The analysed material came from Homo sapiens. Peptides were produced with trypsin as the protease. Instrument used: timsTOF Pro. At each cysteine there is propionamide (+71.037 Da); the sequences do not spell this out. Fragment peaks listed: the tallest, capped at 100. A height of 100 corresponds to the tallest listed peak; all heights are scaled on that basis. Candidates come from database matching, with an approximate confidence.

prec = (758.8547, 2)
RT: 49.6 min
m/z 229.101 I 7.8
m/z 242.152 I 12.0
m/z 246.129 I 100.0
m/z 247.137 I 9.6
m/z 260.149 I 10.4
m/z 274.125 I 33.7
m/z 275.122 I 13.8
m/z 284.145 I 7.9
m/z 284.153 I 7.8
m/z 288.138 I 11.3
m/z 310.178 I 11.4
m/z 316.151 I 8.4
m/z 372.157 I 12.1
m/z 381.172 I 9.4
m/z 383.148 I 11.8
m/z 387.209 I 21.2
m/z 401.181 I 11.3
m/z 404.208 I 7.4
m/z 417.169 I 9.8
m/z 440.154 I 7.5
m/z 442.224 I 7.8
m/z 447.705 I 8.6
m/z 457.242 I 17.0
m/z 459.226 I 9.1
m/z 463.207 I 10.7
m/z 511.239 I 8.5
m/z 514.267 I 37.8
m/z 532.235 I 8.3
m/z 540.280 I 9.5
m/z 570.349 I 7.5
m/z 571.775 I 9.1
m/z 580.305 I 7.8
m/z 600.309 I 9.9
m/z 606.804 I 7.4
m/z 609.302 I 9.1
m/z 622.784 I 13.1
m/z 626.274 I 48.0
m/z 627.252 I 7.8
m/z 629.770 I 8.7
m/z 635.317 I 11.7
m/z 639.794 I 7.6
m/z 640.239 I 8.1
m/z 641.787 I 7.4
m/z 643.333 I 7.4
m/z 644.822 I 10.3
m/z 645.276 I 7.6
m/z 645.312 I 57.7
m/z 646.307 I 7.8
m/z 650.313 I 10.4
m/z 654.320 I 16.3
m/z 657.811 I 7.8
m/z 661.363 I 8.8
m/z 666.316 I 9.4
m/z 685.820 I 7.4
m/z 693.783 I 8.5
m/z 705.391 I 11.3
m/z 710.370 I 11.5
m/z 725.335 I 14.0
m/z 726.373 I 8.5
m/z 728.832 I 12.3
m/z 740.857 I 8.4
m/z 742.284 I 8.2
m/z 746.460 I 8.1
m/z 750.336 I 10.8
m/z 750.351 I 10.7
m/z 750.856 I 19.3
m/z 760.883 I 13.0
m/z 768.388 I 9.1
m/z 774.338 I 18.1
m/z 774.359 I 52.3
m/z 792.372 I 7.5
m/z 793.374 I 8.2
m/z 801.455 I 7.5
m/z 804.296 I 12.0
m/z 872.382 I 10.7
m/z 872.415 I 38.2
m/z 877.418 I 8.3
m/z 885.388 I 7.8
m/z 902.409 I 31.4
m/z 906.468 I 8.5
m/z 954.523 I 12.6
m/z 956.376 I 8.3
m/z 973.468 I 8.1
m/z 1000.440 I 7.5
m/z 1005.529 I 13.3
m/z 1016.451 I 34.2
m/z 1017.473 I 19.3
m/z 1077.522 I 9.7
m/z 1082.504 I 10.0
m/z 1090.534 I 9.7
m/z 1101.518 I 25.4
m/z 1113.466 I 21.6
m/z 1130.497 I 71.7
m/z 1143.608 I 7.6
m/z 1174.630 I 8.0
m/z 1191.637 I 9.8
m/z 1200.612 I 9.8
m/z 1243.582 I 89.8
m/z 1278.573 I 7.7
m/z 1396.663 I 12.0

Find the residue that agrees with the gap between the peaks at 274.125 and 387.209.
Gap 113.084: leucine or isoleucine (L/I), residue mass 113.084.

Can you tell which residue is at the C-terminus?
Lysine (K).

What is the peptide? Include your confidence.
CVINNQEMGFYK
Match confidence: confident, 99%

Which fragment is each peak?
a(2) at 246.129, b(2) at 274.125, y(2) at 310.178, b(3) at 387.209, y(3) at 457.242, y(4) at 514.267, y(5) at 645.312, b(6)-H2O at 725.335, p-NH3++ at 750.336, y(6) at 774.359, b(7) at 872.382, y(7)-NH3 at 885.388, y(7) at 902.409, y(8) at 1016.451, y(9)-NH3 at 1113.466, y(9) at 1130.497, y(10) at 1243.582

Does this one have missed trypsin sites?
Missed cleavages: none.

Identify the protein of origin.
Spectrin beta chain, non-erythrocytic 1 (SPTBN1, Q01082), residues 2227 to 2238.

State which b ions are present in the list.
b2, b3 and b7.